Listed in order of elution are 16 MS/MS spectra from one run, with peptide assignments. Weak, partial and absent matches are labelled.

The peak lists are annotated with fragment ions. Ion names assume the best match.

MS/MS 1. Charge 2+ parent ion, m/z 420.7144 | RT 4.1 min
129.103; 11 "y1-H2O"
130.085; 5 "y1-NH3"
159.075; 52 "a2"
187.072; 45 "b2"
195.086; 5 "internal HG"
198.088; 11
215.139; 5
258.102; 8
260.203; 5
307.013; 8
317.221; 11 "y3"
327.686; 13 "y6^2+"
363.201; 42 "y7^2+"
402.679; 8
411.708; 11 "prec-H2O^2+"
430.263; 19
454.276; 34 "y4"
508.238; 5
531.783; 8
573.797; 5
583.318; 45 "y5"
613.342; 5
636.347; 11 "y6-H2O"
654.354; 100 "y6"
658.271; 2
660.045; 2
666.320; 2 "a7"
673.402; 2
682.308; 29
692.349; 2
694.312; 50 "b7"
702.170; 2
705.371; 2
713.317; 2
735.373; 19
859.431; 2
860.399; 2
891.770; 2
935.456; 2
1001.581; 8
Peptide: DAAEHGLK
Reliability: probable, 95%
Close rivals: none in contention
Monoisotopic mass: 839.4137 Da; Measured neutral mass: 839.414 Da

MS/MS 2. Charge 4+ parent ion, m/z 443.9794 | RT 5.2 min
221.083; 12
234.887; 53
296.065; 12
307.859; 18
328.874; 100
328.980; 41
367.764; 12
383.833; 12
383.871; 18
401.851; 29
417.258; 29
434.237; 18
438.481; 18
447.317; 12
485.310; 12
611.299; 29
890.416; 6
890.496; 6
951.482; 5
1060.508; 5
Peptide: none found
Measured neutral mass: 1771.888 Da

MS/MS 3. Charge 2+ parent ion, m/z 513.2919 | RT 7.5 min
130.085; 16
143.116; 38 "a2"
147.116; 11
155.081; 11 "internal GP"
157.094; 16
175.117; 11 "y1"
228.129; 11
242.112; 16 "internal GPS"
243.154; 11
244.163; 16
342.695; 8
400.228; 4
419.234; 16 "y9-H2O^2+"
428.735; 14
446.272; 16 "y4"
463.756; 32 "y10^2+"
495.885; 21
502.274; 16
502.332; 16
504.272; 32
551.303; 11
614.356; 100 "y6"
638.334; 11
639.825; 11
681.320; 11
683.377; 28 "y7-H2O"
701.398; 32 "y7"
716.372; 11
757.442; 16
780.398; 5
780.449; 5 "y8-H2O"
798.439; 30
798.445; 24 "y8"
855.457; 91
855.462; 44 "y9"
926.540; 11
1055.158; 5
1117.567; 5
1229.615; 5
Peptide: VAGPSPAVTAR
Reliability: secure, 98%
Close rivals: none in contention
Monoisotopic mass: 1024.5665 Da; Measured neutral mass: 1024.569 Da

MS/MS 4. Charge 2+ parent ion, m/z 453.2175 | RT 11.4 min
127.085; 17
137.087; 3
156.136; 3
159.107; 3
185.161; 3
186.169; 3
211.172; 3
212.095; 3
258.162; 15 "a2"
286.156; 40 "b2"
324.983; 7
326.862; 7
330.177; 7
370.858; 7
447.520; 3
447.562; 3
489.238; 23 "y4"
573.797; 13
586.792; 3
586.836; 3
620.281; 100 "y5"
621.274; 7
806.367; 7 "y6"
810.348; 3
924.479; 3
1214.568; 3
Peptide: VWMANER
Reliability: uncertain, 60%
Close rivals: none in contention
Measured neutral mass: 904.420 Da

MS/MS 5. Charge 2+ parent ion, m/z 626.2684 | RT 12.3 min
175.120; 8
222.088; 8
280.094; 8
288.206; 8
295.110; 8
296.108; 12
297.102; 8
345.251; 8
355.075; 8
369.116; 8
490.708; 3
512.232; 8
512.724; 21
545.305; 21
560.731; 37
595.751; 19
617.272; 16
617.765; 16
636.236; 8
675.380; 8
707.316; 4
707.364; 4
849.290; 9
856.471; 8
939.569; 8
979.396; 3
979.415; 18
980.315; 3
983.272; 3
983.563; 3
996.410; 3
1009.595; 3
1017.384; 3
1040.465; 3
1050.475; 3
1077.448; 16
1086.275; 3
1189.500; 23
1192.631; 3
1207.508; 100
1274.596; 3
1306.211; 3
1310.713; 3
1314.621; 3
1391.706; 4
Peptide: unknown
Measured neutral mass: 1250.522 Da

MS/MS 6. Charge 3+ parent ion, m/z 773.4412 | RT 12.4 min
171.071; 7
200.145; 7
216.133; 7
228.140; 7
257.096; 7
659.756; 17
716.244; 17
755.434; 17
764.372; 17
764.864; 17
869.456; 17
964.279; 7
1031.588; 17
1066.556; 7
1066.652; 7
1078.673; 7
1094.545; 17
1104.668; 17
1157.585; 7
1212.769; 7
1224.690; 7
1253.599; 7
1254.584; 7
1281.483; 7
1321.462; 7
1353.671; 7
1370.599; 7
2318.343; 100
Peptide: no reliable match
Measured neutral mass: 2317.302 Da

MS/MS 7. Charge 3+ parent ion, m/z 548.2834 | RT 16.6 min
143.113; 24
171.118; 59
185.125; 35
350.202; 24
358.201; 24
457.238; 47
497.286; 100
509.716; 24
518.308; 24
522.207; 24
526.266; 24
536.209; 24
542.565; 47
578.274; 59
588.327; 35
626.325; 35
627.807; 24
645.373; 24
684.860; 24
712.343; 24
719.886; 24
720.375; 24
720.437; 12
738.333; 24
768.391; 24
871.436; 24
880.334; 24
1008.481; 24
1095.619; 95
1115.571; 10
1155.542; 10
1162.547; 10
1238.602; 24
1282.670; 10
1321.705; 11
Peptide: unknown
Measured neutral mass: 1641.828 Da

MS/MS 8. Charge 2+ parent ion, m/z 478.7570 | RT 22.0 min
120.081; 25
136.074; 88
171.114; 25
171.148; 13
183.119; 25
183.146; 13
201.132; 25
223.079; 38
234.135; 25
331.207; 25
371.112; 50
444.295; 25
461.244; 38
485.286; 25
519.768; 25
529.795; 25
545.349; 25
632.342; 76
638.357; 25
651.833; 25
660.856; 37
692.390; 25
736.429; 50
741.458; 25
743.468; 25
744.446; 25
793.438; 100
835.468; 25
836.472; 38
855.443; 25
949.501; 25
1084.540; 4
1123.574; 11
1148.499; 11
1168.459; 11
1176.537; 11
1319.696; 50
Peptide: not identified
Measured neutral mass: 955.499 Da

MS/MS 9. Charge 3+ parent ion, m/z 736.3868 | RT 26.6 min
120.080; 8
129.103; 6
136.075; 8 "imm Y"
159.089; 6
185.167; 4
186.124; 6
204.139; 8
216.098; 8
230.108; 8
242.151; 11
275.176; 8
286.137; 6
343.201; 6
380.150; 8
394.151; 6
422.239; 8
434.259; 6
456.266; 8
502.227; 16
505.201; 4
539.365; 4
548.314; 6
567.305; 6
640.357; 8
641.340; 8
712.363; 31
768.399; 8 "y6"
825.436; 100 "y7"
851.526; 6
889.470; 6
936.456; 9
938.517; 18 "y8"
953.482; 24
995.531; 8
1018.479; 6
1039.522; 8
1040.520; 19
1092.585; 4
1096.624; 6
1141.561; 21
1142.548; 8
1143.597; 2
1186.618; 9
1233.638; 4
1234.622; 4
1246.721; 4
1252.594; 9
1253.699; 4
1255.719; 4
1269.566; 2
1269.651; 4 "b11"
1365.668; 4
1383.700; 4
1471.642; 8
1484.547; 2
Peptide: KNLYQPLDAPEIGVHEEVR
Reliability: outside chance, 30%
Close rivals: none in contention
Measured neutral mass: 2206.139 Da

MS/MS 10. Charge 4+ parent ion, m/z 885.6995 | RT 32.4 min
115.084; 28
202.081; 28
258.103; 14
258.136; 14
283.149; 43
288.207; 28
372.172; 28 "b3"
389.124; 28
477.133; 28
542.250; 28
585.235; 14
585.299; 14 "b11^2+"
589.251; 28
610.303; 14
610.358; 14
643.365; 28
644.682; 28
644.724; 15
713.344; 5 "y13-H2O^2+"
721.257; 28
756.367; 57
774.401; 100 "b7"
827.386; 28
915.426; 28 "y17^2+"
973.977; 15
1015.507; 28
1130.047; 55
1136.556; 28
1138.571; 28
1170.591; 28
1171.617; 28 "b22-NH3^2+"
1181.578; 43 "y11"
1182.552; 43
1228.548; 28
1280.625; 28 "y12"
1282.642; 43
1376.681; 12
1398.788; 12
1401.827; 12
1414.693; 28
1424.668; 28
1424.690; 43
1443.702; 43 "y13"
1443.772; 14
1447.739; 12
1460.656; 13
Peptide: AYHVGFVPGQLILVTDGDTIYVSDDGGNSFVKR
Reliability: uncertain, 60%
Close rivals: none in contention
Measured neutral mass: 3538.769 Da

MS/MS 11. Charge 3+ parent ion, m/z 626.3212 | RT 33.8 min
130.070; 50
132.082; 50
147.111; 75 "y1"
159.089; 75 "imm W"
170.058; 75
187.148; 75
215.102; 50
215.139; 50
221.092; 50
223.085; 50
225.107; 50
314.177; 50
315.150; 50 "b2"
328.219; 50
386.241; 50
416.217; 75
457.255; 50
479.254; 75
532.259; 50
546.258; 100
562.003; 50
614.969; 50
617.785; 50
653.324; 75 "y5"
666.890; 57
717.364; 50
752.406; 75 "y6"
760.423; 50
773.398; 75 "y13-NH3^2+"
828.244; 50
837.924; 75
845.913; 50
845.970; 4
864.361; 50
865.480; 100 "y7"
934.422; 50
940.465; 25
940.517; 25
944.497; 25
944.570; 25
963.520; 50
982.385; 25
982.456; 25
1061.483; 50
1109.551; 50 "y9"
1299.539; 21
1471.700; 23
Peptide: WQEPKVDELVEFMVK
Reliability: probable, 85%
Close rivals: none in contention
Monoisotopic mass: 1875.9441 Da; Measured neutral mass: 1875.942 Da

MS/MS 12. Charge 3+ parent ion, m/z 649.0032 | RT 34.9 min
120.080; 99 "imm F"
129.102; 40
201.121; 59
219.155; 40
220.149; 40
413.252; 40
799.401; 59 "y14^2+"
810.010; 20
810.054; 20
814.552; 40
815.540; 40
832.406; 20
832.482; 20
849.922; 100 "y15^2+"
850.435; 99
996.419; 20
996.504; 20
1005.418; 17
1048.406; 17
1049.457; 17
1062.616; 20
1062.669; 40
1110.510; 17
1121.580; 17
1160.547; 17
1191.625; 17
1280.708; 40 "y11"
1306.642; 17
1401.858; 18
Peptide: FVTSDDMSTFLVDIVKK
Reliability: probable, 85%
Close rivals: none in contention
Monoisotopic mass: 1943.9914 Da; Measured neutral mass: 1943.988 Da

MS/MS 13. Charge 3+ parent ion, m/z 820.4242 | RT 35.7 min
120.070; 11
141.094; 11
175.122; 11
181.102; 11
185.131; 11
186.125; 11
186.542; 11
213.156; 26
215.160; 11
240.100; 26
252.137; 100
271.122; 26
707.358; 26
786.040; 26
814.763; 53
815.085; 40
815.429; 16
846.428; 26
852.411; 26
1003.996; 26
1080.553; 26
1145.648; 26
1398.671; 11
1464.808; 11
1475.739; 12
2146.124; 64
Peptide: unidentified
Measured neutral mass: 2458.251 Da

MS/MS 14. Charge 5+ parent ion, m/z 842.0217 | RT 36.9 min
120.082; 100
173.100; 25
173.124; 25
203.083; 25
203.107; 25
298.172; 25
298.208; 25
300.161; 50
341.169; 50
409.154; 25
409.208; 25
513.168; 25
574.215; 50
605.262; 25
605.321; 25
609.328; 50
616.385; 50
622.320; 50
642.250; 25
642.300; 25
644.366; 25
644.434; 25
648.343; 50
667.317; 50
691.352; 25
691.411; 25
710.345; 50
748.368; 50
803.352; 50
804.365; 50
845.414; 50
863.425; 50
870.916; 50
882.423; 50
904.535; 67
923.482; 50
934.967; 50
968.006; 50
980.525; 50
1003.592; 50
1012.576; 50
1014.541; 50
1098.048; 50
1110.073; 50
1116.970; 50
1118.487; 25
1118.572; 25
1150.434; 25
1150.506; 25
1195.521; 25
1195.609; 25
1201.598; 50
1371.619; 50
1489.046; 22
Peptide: none found
Measured neutral mass: 4205.072 Da

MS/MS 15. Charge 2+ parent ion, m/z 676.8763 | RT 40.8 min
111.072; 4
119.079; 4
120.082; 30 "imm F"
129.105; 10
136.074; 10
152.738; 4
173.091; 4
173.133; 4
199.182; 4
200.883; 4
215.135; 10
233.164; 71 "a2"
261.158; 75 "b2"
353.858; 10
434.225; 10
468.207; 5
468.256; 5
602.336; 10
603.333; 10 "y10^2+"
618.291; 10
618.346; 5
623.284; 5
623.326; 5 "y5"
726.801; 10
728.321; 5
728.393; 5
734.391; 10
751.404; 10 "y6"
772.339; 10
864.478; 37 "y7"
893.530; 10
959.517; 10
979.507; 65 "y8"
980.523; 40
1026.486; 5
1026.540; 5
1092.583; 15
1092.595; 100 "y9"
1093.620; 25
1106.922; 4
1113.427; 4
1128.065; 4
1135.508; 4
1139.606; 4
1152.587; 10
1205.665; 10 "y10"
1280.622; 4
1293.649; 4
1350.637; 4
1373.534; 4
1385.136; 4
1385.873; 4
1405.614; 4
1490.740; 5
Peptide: FLLDLQDLFTK
Reliability: probable, 85%
Close rivals: none in contention
Monoisotopic mass: 1351.7388 Da; Measured neutral mass: 1351.738 Da

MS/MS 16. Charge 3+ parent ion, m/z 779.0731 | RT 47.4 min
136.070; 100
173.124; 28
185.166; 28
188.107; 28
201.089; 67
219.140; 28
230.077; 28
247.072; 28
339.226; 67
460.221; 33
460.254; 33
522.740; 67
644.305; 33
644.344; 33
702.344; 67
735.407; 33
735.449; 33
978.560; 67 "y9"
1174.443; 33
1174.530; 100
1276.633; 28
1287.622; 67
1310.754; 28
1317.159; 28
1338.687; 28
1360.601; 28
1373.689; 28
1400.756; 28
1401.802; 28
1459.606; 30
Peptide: WM[Oxidation]GLDAGPKSNALFAETIAKAK
Reliability: outside chance, 25%
Close rivals: NSDTQTPTSELIAEIQAILYK - outside chance, 25%
Measured neutral mass: 2334.197 Da

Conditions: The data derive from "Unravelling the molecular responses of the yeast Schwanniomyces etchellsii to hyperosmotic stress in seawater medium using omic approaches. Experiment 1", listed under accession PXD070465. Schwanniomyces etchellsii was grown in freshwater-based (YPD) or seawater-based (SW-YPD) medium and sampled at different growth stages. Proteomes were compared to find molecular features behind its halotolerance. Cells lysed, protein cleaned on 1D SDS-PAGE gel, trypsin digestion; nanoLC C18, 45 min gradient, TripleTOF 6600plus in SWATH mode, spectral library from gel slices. Experimental condition: organism: Schwanniomyces etchellsii; strain: CECT 11406; material: yeast cells. Protease used: trypsin. Mass spectrometer used: TripleTOF 6600+.